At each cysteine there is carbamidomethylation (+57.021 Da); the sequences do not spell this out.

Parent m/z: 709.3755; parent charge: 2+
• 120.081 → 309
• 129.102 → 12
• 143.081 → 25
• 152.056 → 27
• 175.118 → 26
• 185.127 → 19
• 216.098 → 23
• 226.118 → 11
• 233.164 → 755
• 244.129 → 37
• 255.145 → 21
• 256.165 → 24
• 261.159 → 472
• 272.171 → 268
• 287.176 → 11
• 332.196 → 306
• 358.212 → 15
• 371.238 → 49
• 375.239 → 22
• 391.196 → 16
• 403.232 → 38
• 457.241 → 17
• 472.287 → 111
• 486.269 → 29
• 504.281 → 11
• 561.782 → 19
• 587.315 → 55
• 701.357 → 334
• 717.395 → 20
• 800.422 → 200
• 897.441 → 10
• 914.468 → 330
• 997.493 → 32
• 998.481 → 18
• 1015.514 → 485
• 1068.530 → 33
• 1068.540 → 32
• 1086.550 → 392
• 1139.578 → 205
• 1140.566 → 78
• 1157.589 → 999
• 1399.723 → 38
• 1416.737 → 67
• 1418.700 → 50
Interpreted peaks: 175.118 = y1 +R; 272.171 = y2 +P; 371.238 = y3 +V; 472.287 = y4 +T; 587.315 = y5 +D; 701.357 = y6 +N; 800.422 = y7 +V; 914.468 = y8 +N; 1015.514 = y9 +T; 1086.550 = y10 +A; 1157.589 = y11 +A; 261.159 = b2 +FI; 332.196 = b3 +A; 403.232 = b4 +A; 504.281 = b5 +T; 717.395 = b7 +NV; 255.145 = y2-NH3; 897.441 = y8-NH3; 998.481 = y9-NH3; 1068.540 = y10-H2O; 1139.578 = y11-H2O; 1140.566 = y11-NH3; 486.269 = b5-H2O; 233.164 = a2; 375.239 = a4; 143.081 = internal AA; 185.127 = internal IA; 216.098 = internal TN; 226.118 = internal AAT-H2O; 244.129 = internal AAT; 256.165 = internal IAA; 120.081 = imm F
Sequence: FIAATNVNDTVPR
Confidence: 0.99
Mods: none | Formula: C62H100N18O20 | Share of listed intensity explained: 94% | Bond coverage: 11 of 12 | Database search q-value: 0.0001 | Observed mass: 1416.736 Da | Order not shown by the fragments: F1-I2

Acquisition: The sample under study is from Escherichia coli. Conditions of this sample: strain: chi1488 (minicell-producing); material: minicells (cell poles); extract: anti-GFP pull-down of MS2-GFP-bound RNA, on-bead tryptic digest. The digestion used trypsin. Source instrument: Q Exactive Plus. Fragment m/z values are singly charged equivalents where a charge could be assigned, and as recorded otherwise.